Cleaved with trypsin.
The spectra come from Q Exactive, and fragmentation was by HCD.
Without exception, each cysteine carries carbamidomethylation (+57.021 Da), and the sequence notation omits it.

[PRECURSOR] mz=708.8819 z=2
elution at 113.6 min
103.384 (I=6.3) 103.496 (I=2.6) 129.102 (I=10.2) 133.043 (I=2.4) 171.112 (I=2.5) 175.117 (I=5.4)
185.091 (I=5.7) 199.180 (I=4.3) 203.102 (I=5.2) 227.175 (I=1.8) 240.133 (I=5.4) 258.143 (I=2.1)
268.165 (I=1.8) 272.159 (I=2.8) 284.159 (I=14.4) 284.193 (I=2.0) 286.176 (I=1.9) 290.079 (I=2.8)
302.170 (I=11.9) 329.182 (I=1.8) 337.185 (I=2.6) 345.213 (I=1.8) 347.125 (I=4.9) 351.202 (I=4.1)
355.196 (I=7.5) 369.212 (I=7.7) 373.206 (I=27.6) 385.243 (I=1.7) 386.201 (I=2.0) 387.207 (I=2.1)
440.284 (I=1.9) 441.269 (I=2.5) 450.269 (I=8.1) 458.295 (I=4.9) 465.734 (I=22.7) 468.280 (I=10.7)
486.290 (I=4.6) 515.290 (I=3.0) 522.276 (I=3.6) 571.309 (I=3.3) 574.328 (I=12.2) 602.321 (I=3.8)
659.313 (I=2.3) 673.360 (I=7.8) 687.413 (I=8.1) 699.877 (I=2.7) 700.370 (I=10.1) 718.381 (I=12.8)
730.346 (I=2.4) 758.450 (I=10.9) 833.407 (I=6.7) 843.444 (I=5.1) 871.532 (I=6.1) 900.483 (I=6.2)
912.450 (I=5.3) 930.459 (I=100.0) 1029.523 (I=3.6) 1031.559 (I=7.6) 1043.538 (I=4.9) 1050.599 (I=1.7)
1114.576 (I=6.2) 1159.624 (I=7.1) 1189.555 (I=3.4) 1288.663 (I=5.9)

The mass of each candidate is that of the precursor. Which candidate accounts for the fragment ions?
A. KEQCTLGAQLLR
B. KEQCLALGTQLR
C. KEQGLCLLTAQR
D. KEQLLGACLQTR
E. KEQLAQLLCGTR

The answer is B.

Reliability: 99%
Explained peaks:
  175.117 y1
  574.328 y5
  687.413 y6
  758.450 y7
  871.532 y8
  1031.559 y9
  1159.624 y10
  1288.663 y11
  258.143 b2
  386.201 b3
  659.313 b5
  730.346 b6
  843.444 b7
  571.309 y10-H2O++
  240.133 b2-H2O
  699.877 p-H2O++
  700.370 p-NH3++
  272.159 int LGT
  133.043 imm. C(cam)